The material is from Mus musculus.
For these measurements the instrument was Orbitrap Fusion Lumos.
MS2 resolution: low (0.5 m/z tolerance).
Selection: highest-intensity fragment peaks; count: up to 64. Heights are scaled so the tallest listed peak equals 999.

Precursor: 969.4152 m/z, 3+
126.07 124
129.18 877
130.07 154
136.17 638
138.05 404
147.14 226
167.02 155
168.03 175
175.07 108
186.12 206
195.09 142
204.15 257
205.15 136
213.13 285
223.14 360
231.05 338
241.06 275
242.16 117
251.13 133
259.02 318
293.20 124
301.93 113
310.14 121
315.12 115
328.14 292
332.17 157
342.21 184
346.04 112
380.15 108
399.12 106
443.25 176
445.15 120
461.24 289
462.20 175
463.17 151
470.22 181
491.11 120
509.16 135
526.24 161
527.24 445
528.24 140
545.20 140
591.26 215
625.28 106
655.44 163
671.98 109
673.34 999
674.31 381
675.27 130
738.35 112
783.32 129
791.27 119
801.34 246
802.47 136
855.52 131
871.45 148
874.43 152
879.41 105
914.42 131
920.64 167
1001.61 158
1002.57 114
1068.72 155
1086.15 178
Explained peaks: 147.14 = y1; 138.05 = y2 2+; 332.17 = y3; 461.24 = y4; 673.34 = y6; 801.34 = y7; 914.42 = y8; 1001.61 = y9; 738.35 = y13 2+; 259.02 = b2; 346.04 = b3; 509.16 = b4; 443.25 = y4-H2O; 1086.15 = y20-H3PO4 2+; 241.06 = b2-H2O; 328.14 = b3-H2O; 491.11 = b4-H2O; 1068.72 = b19-H3PO4 2+; 231.05 = a2; 136.17 = Y immonium; 674.31 = y6 M+1; 802.47 = y7 M+1; 1002.57 = y9 M+1
Best match: EESYESSGEHES(ph)LTMESLKPDEGKK
Posterior probability: 55%
Other contenders: EESYESSGEHESLT(ph)MESLKPDEGKK (25%); EESYESSGEHESLTMES(ph)LKPDEGKK (10%); EESYES(ph)SGEHESLTMESLKPDEGKK (5%)
Measured neutral mass: 2905.224 Da